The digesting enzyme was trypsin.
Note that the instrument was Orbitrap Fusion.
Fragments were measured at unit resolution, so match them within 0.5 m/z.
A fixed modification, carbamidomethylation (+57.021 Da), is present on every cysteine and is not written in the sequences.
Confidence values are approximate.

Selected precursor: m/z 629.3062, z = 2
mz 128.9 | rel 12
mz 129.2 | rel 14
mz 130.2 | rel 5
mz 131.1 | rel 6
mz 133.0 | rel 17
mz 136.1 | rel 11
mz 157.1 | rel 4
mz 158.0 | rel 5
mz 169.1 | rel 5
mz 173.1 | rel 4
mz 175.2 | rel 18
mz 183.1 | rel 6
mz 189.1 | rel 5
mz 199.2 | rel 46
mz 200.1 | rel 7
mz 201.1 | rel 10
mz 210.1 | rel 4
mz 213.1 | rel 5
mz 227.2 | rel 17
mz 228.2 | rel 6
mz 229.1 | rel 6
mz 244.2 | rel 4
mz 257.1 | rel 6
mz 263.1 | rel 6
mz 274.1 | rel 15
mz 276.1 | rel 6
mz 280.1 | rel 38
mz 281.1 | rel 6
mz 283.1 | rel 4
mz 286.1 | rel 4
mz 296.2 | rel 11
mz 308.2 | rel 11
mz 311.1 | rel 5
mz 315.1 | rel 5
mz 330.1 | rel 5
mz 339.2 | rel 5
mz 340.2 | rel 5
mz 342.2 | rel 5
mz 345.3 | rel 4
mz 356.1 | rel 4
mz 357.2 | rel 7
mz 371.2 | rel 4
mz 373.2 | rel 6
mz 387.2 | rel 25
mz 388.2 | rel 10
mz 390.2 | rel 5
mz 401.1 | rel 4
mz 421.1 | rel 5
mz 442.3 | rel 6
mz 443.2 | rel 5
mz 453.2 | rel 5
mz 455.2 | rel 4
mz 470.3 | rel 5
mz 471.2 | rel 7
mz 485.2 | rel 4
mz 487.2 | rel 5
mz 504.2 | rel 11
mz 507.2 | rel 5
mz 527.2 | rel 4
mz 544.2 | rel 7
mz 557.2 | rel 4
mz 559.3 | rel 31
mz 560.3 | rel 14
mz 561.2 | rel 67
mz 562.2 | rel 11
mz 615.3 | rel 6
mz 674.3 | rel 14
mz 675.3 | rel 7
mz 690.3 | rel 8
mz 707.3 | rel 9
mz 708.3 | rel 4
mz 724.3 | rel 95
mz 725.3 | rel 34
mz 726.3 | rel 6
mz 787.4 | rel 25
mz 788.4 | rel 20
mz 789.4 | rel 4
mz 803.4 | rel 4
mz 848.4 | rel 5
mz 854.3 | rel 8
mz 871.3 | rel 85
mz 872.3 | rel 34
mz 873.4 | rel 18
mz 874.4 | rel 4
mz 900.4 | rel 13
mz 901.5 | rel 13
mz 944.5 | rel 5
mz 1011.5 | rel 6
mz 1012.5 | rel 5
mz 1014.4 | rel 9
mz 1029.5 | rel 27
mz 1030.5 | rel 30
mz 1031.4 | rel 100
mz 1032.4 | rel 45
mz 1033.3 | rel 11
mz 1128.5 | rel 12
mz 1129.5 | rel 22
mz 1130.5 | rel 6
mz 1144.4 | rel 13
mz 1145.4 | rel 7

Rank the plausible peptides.
- ILCFYGNNTR, very high, 99%

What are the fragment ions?
175.2 (y1); 276.1 (y2); 390.2 (y3); 504.2 (y4); 561.2 (y5); 724.3 (y6); 871.3 (y7); 1031.4 (y8); 1144.4 (y9); 227.2 (b2); 387.2 (b3); 157.1 (y1-H2O); 373.2 (y3-NH3); 487.2 (y4-NH3); 544.2 (y5-NH3); 707.3 (y6-NH3); 854.3 (y7-NH3); 1014.4 (y8-NH3); 199.2 (a2); 136.1 (imm. Y); 562.2 (y5 iso1); 708.3 (y6-NH3 iso1); 725.3 (y6 iso1); 872.3 (y7 iso1); 1032.4 (y8 iso1); 1145.4 (y9 iso1)

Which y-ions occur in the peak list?
y1, y2, y3, y4, y5, y6, y7, y8 and y9.

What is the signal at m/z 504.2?
The ion y4 accounts for m/z 504.2: the last 4 residues (NNTR), charge 1+.

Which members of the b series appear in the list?
b2 and b3.

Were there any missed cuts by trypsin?
Missed cleavages: none.